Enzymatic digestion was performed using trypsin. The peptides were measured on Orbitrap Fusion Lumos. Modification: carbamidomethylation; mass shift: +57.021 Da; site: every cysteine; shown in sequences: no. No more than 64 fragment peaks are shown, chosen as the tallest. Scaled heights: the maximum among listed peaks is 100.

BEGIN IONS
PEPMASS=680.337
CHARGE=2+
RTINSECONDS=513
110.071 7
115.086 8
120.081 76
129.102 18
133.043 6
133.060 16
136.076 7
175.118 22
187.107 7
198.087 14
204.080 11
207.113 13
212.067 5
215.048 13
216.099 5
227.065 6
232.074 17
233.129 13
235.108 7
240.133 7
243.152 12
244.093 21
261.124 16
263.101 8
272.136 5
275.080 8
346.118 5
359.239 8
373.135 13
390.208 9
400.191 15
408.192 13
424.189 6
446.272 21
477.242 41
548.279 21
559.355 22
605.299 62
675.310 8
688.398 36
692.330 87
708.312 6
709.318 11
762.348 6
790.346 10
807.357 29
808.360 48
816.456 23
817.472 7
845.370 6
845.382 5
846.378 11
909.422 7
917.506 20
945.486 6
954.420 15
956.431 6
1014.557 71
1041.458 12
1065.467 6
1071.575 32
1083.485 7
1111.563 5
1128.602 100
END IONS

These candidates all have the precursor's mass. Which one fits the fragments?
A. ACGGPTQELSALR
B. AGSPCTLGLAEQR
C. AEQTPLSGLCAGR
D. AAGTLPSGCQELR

ACGGPTQELSALR, labeled A. b and y ions matched in the spectrum: 12 for A, 2 for B, 1 for C and 2 for D.

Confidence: firm, 99%
Fragment ions: {"175.12": "y1", "359.24": "y3", "446.27": "y4", "559.36": "y5", "688.40": "y6", "816.46": "y7", "917.51": "y8", "1014.56": "y9", "1071.58": "y10", "1128.60": "y11", "232.07": "b2", "346.12": "b4", "1111.56": "y11-NH3", "204.08": "a2", "275.08": "internal-CGG", "133.04": "imm(C(cam))"}